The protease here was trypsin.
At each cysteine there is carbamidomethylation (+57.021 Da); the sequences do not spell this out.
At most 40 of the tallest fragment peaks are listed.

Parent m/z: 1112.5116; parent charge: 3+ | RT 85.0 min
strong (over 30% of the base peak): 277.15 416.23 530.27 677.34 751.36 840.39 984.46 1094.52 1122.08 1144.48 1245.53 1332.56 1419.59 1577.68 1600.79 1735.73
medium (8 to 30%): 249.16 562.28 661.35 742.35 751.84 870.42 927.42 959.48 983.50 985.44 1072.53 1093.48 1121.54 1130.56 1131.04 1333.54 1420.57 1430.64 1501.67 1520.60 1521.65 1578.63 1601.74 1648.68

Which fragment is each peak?
- y4, 416.23
- y5, 530.27
- y6, 677.34
- y7, 840.39
- y8, 927.42
- y9, 984.46
- y10, 1144.48
- y11, 1245.53
- y12, 1332.56
- y13, 1419.59
- y15, 1577.68
- y16, 1648.68
- y17, 1735.73
- b2, 277.15
- b5, 562.28
- b6, 661.35
- b14^2, 751.36
- b15, 1600.79
- y30-17^2, 1521.65
- b14-18^2, 742.35
- a2, 249.16

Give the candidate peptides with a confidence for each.
IYVDAVINHM[Oxidation]SGNAVSAGTSSTCGSYFNPGSR
Conf.: high, 99%

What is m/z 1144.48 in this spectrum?
Ion y10 is the peak at m/z 1144.48: the last 10 residues (CGSYFNPGSR), charge 1+.

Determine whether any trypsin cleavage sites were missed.
It has none.

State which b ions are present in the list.
b2, b5, b6, b14 and b15.

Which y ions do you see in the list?
y4, y5, y6, y7, y8, y9, y10, y11, y12, y13, y15, y16 and y17.